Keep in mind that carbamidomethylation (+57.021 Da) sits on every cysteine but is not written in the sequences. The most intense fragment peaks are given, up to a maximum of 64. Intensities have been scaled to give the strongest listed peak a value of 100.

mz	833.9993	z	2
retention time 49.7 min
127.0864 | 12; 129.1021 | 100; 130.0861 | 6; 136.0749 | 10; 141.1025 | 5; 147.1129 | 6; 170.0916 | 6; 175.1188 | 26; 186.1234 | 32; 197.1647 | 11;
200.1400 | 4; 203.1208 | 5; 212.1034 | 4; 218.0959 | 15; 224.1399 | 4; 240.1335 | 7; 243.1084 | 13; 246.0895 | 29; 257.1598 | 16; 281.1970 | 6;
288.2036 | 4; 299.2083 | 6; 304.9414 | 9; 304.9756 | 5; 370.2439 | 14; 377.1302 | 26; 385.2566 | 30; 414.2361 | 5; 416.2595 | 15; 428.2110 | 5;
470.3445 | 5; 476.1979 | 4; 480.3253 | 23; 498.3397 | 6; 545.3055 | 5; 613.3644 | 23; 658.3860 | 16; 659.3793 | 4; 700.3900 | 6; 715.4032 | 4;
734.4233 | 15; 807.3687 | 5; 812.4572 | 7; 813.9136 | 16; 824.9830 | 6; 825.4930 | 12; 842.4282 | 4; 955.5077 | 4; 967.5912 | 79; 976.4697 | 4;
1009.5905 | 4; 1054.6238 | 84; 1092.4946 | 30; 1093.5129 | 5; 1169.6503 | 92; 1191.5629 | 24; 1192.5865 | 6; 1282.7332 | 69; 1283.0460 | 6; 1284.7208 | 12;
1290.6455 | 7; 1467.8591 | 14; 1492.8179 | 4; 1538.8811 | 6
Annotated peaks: y1 at 175.1188, internal GK at 186.1234, b2 at 200.1400, b3-NH3 at 240.1335, b3 at 257.1598, y2 at 288.2036, internal GKI at 299.2083, internal AGKI at 370.2439, b4 at 385.2566, internal GKID at 414.2361, y3 at 416.2595, a5 at 470.3445, b5-H2O at 480.3253, b5 at 498.3397, y4 at 545.3055, b6 at 613.3644, y5 at 658.3860, b7 at 700.3900, y13 2+ at 734.4233, parent-H2O 2+ at 824.9830, parent-NH3 2+ at 825.4930, y8 at 967.5912, b10 at 1009.5905, y9 at 1054.6238, y10 at 1169.6503, y11 at 1282.7332, y13 at 1467.8591, y14 at 1538.8811
Peptide: KAGKIDSPLVLEQLR, near certain
PTMs: none
Mass error: +3.8 ppm
Explained intensity: 60%
Neutral mass: 1665.984 Da
Order taken from the database: P8-V10

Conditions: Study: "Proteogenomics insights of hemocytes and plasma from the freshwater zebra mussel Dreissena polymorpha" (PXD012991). Sample: Dreissena polymorpha. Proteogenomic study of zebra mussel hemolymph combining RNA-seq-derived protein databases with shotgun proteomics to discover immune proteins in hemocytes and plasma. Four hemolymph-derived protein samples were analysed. Proteolysis was carried out with trypsin. Spectrometer: Q Exactive.